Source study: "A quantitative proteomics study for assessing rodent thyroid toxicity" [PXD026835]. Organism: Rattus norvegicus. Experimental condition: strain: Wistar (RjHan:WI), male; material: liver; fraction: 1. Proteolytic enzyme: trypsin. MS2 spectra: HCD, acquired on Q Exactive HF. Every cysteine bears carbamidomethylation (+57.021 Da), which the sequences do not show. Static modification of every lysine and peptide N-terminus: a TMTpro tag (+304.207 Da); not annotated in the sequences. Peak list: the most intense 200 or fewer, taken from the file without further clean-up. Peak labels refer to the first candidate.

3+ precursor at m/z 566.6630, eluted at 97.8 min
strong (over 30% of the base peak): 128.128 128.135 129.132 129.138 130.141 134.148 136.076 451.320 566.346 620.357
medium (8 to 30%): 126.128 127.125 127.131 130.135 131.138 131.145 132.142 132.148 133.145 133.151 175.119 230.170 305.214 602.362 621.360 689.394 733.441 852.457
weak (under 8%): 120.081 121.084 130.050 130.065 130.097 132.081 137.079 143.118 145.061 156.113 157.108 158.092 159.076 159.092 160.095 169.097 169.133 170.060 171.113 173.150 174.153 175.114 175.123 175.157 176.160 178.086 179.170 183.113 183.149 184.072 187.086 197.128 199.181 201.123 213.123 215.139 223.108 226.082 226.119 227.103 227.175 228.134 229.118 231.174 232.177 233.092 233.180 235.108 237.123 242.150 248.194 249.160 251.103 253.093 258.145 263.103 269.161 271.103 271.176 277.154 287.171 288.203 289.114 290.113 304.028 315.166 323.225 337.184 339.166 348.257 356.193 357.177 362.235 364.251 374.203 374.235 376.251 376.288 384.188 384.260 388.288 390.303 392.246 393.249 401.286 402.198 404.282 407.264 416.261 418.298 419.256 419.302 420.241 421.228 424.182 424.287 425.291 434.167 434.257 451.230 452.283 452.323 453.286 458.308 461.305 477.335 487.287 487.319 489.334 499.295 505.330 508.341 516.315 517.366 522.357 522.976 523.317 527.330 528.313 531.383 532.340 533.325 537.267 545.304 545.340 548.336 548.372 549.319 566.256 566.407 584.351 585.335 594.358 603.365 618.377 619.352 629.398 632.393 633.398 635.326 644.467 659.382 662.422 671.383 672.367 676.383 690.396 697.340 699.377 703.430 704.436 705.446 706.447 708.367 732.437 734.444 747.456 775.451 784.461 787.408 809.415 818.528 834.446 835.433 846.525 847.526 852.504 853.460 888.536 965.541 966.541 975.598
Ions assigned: y1+ +R = 175.119, y2+ +L = 288.203, y3+ +I = 401.286, y4+ +G = 458.308, y5+ +S = 545.340, y6+ +G = 602.362, y7+ +S = 689.394, y8+ +Y = 852.457, y9+ +L = 965.541, b1+ +S = 392.246, b2+ +L = 505.330, b3+ +D = 620.357, b4+ +I = 733.441, b5+ +L = 846.525, y1-H2O+ = 157.108, y1-NH3+ = 158.092, y2-NH3+ = 271.176, y3-NH3+ = 384.260, y5-H2O+ = 527.330, y5-NH3+ = 528.313, y6-H2O+ = 584.351, y6-NH3+ = 585.335, y7-H2O+ = 671.383, y7-NH3+ = 672.367, y8-H2O+ = 834.446, y8-NH3+ = 835.433, b2-H2O+ = 487.319, a1+ = 364.251, a2+ = 477.335, a4+ = 705.446, a5+ = 818.528, internal GI-CO = 143.118, internal SG = 145.061, internal GI = 171.113, internal IL-CO = 199.181, internal LD-CO = 201.123, internal YS-CO = 223.108, internal IL = 227.175, internal LD = 229.118, internal YS-H2O = 233.092, internal LY-CO = 249.160, internal YS = 251.103, internal SGI = 258.145, internal LY = 277.154, internal SGSG = 289.114, internal GSGI = 315.166, Imm-Y = 136.076, whole tag = 305.214, reporter ion = 126.128, reporter ion = 127.125, reporter ion = 127.131, reporter ion = 128.128, reporter ion = 128.135, reporter ion = 129.132, reporter ion = 129.138, reporter ion = 130.135, reporter ion = 130.141, reporter ion = 131.138, reporter ion = 131.145, reporter ion = 132.142, reporter ion = 132.148, reporter ion = 133.145, reporter ion = 133.151, reporter ion = 134.148, Imm-Y isotope = 137.079, b1+ isotope = 393.249, y6+ isotope = 603.365, b3+ isotope = 621.360, y7+ isotope = 690.396, a4+ isotope = 706.447, b4+ isotope = 734.444, b5+ isotope = 847.526, y8+ isotope = 853.460, y9+ isotope = 966.541
Putative peptide: SLDILYSGSGILR
Reliability: high, 99%
Precursor mass error: -0.7 ppm; Share of listed intensity explained: 71%; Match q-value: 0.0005; Measured neutral mass: 1696.967 Da; Peptide ends: one end was not made by the enzyme; Order not shown by the fragments: none